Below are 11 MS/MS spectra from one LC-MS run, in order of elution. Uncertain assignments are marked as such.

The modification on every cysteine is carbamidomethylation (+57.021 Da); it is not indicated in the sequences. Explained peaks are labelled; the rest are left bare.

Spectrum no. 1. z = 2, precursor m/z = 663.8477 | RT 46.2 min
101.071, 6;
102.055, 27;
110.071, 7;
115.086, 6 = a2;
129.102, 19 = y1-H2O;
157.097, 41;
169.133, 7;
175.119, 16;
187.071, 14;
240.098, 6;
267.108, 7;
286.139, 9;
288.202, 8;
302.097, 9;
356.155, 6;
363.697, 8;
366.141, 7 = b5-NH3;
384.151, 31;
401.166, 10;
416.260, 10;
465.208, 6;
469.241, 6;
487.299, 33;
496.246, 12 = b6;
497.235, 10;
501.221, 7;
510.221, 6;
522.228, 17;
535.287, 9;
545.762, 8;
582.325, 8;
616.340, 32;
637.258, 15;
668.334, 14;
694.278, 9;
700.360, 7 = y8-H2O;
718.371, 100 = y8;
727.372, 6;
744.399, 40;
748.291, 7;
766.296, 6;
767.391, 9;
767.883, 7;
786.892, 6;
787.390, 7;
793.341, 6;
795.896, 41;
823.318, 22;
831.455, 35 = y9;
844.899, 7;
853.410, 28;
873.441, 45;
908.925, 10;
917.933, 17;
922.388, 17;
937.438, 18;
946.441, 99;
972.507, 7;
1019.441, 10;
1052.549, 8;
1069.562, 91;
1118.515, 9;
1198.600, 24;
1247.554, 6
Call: AAS[Dehydrated]GNIIPSSTGAAK - 35%

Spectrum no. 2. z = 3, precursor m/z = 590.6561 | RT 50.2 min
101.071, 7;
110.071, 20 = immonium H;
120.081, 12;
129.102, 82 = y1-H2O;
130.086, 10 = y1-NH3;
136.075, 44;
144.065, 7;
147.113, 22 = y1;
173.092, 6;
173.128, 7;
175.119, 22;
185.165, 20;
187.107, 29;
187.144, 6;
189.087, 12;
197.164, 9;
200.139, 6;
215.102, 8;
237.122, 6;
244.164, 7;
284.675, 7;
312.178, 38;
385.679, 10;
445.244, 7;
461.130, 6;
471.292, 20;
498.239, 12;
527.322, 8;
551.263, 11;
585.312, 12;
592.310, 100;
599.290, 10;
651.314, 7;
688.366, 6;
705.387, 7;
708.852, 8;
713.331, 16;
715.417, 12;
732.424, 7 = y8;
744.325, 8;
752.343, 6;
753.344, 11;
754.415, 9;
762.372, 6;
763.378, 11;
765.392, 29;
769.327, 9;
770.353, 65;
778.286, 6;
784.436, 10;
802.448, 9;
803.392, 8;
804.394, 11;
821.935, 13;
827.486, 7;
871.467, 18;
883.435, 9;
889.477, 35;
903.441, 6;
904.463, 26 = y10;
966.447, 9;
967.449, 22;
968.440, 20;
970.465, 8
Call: KIITCHIGN[Deamidated]GGSITAVK - 60%

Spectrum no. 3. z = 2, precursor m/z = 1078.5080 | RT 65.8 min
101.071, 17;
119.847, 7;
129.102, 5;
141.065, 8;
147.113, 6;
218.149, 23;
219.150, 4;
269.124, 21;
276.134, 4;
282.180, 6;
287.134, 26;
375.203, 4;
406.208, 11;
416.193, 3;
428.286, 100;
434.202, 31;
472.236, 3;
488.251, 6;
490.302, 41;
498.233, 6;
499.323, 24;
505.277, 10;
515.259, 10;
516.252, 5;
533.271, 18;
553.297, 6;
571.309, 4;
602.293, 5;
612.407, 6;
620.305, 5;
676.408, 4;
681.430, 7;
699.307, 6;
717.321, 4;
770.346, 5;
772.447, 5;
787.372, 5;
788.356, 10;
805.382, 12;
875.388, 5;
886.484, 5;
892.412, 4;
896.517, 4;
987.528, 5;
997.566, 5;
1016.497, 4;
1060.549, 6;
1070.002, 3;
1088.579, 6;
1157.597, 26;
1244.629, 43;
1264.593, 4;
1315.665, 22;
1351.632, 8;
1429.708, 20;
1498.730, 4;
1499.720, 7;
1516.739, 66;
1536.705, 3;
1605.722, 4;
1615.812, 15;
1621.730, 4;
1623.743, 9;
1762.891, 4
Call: unidentified

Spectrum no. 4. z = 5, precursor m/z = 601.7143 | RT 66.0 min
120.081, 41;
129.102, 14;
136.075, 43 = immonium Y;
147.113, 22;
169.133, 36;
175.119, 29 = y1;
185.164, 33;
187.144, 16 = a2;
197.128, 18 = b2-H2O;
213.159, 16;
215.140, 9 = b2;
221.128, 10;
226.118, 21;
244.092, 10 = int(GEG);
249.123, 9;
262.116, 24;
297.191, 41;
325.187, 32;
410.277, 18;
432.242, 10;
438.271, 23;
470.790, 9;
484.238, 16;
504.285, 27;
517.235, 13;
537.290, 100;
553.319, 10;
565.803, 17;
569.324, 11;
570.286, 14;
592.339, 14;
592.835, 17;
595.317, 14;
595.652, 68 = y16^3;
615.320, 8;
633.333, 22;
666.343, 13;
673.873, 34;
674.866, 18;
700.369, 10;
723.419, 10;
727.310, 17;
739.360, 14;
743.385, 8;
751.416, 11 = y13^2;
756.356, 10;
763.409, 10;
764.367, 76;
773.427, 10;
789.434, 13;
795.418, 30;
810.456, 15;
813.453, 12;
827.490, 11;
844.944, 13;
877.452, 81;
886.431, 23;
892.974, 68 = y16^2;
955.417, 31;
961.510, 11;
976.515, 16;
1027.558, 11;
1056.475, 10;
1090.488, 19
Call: LTN[Deamidated]GKEVNSYIPGEGHNLQEHSIVLVR - 45%

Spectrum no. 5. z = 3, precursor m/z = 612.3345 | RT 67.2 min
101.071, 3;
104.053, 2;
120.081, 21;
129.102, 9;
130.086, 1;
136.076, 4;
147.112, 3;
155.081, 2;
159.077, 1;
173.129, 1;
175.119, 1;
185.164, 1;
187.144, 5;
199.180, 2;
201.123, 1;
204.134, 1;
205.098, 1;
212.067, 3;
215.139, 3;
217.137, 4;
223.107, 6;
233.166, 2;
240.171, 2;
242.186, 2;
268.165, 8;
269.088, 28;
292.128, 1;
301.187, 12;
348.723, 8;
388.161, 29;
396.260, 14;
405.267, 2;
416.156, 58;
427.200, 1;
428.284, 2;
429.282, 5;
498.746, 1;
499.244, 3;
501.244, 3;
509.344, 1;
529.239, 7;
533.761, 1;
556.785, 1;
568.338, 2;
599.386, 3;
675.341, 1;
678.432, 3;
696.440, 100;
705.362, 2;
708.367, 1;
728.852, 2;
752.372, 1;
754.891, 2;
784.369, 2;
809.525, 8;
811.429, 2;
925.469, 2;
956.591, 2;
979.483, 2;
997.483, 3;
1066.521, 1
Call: unknown

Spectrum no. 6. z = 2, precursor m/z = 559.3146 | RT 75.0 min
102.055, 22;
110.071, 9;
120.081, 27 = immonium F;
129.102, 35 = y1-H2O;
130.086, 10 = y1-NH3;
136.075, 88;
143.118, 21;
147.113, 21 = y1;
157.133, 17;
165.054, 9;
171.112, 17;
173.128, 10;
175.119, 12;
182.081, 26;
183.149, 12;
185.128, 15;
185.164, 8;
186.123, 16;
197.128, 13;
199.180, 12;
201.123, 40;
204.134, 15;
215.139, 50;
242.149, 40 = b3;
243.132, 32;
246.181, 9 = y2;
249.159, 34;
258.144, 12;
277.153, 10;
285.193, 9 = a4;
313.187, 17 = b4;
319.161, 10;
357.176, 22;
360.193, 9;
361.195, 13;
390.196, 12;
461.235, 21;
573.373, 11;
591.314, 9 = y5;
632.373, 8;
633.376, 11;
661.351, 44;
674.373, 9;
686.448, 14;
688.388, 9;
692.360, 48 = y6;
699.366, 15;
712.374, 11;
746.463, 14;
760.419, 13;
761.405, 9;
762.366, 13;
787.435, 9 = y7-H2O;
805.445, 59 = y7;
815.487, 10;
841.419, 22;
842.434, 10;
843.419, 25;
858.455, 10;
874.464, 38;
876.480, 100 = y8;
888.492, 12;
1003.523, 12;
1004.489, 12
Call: AGIALTD[Dehydrated]TFVK - 40%; else AGIALTDT[Dehydrated]FVK - 40%; else AGIALT[Dehydrated]DTFVK - 10%
The fragments leave the site open.

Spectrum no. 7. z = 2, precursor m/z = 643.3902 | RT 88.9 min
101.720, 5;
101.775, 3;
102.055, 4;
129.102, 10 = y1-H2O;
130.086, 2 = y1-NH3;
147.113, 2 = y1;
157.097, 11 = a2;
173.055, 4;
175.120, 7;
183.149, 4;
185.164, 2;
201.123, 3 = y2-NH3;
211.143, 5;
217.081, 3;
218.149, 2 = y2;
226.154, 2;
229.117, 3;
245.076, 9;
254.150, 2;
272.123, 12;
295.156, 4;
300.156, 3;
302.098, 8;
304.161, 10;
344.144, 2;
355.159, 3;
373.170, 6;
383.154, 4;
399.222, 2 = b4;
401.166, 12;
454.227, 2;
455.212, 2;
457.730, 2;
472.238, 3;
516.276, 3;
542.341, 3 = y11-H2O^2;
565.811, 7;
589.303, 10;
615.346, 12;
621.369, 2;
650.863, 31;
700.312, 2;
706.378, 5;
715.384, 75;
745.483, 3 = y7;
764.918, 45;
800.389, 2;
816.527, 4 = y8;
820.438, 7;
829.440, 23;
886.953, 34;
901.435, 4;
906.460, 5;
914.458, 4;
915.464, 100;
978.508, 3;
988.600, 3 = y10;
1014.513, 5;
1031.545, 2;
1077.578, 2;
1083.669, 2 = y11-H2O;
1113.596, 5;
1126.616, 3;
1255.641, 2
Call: TT[Dehydrated]LTAAITTVLAK - 15%; else TTLT[Dehydrated]AAITTVLAK - 10%; else T[Dehydrated]TLTAAITTVLAK - 5%
The fragments leave the site open.

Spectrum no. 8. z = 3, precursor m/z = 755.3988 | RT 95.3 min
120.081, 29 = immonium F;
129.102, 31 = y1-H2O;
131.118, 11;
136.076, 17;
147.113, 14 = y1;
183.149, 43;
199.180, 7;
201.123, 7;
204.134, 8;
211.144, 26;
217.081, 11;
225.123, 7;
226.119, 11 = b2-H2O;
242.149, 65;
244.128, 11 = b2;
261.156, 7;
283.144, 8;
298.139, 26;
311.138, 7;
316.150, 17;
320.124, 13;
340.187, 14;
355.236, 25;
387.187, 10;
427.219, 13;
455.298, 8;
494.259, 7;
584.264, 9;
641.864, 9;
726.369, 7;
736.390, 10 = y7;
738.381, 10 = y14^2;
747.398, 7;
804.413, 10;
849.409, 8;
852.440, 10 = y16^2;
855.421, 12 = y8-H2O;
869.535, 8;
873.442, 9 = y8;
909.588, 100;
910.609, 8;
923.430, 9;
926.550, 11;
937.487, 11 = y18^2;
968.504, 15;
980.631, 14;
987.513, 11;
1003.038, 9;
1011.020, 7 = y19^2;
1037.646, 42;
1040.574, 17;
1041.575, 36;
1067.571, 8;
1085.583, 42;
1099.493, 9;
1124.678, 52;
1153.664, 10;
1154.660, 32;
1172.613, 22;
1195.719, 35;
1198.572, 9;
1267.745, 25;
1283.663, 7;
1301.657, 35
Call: DKFGILDGLMTTVHSTTATQK - 75%

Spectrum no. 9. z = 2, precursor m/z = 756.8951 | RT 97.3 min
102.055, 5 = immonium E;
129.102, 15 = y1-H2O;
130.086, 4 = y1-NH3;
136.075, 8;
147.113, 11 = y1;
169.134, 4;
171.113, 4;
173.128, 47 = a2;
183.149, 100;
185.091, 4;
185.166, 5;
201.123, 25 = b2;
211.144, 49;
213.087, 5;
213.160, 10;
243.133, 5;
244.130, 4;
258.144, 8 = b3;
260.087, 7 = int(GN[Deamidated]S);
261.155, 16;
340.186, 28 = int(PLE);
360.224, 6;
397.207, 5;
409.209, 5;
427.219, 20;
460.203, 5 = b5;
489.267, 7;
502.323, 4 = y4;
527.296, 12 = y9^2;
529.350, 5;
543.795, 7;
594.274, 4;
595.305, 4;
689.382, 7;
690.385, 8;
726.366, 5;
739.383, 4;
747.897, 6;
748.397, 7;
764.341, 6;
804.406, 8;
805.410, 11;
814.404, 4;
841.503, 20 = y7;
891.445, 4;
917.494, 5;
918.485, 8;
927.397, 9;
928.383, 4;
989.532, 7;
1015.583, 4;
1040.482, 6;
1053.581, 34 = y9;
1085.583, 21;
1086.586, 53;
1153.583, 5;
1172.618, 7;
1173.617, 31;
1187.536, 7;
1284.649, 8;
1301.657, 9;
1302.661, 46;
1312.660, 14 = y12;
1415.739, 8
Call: SLGN[Deamidated]SPDPLELIEK - 75%

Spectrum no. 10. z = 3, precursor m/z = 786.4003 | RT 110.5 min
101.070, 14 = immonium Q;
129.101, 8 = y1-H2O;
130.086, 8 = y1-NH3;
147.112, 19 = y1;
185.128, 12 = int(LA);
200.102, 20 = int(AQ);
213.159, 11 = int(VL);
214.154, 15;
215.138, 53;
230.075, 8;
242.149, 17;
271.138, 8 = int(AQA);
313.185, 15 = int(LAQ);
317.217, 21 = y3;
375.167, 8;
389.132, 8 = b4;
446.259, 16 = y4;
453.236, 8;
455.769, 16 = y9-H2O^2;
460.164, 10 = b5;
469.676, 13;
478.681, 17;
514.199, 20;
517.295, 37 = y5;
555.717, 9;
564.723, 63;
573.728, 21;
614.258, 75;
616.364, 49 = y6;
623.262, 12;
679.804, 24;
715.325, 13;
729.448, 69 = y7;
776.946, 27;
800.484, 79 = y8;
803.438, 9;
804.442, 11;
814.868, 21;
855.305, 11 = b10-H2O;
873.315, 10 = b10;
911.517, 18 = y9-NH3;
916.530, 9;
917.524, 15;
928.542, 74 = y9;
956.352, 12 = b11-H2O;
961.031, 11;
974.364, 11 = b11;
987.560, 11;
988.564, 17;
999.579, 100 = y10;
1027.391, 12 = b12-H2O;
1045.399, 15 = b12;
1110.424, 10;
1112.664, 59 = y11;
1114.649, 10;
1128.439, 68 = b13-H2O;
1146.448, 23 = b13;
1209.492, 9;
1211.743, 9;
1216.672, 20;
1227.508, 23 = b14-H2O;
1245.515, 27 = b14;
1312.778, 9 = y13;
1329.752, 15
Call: TGDDAGD[Dehydrated]GTTTATVLAQAIVAEGLK - 25%; else TGDDAGDGT[Dehydrated]TTATVLAQAIVAEGLK - 25%; else TGDDAGDGTT[Dehydrated]TATVLAQAIVAEGLK - 25%; else TGDDAGDGTTT[Dehydrated]ATVLAQAIVAEGLK - 5%
The fragments leave the site open.

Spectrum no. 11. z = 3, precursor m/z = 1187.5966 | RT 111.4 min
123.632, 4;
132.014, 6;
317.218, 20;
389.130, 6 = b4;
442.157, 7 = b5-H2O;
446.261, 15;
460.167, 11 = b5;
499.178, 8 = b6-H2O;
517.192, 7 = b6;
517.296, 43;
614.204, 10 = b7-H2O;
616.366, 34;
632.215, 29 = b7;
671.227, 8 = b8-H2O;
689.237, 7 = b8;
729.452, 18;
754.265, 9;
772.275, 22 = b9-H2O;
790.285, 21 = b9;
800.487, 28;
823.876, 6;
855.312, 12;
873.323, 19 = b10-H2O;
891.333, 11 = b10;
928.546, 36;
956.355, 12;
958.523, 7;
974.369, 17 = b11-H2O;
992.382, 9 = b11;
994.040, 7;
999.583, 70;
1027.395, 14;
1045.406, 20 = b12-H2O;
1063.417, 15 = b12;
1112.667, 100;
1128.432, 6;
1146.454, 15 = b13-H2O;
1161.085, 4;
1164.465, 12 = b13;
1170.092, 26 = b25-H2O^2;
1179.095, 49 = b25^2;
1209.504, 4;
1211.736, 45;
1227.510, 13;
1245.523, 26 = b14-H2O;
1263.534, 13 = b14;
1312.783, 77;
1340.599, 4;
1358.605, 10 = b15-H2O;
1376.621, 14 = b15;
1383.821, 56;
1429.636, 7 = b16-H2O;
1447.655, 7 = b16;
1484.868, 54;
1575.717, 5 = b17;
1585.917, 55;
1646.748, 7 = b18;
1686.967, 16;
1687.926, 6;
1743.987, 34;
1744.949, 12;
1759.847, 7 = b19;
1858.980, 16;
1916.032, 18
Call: TGDDAGDGTTTATVLAQAIVAEGLKNVTAGASPMDIK isolated at M+1 - 75%; else TGDDAGDGTTTATVLAQAIVAEGLKN[Deamidated]VTAGASPMDIK - 15%
Deamidation and a 13C precursor both add about 1 Da.

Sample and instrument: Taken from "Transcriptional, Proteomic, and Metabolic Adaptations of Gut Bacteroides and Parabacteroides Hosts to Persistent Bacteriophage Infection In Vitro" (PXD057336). The proteins had been digested by trypsin. The fragmentation method was HCD, and the measurements were made on Orbitrap Exploris 480.